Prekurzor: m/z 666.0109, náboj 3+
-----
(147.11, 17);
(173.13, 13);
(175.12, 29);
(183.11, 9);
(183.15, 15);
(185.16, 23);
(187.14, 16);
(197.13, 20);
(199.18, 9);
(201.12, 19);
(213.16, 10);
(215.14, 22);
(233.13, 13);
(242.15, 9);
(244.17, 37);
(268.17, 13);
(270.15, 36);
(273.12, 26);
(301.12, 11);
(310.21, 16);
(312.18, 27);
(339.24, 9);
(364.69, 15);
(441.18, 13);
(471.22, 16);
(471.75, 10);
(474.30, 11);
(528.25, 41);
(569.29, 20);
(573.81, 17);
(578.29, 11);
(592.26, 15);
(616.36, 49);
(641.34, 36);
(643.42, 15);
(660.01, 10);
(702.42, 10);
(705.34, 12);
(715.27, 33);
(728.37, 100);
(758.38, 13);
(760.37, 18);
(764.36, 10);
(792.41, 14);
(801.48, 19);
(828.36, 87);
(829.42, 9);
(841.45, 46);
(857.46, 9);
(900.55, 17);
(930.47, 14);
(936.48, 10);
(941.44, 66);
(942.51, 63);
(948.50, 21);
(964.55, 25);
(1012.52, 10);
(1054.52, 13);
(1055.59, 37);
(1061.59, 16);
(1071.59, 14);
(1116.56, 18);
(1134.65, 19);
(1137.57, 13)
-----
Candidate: HSM[+15.9949]IDDILLTLSLSEHR
Confidence: almost certain
Other candidates: none
Theoretical neutral mass: 1995.0095 Da
Precursor mass error: +0.7 ppm
Share of listed intensity explained: 49%
Backbone bonds with an ion: 10 of 16
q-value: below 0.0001
Observed mass: 1995.011 Da
Order not fixed by the main ion series: H1-D6, S14-E15
Interpreted peaks: 175.12 = y1, 312.18 = y2, 528.25 = y4, 641.34 = y5, 728.37 = y6, 364.69 = y6^2, 841.45 = y7, 471.75 = y8^2, 1055.59 = y9, 715.27 = b6, 828.36 = b7, 941.44 = b8, 471.22 = b8^2, 1054.52 = b9, 578.29 = b10^2, 764.36 = b7-CH4SO, 1137.57 = b10-H2O, 569.29 = b10-H2O^2, 660.01 = precursor-H2O^3, 173.13 = int(LS-CO), 183.11 = int(LS-H2O), 187.14 = int(LT-CO), 201.12 = int(LS), 215.14 = int(LT)
Looks chimeric with: VPGLYVIDSIVR (2+, m/z 665.89): 197.13 = b2, 474.30 = y4, 702.42 = y6, 801.48 = y7, 964.55 = y8, 1134.65 = y10

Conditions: The sample under study is from Drosophila melanogaster. Sample conditions: strain: S2R+; material: cells; genotype: control knockdown (lacZ dsRNA). Digested with trypsin. The fragmentation method was HCD, and the measurements were made on Q Exactive Plus.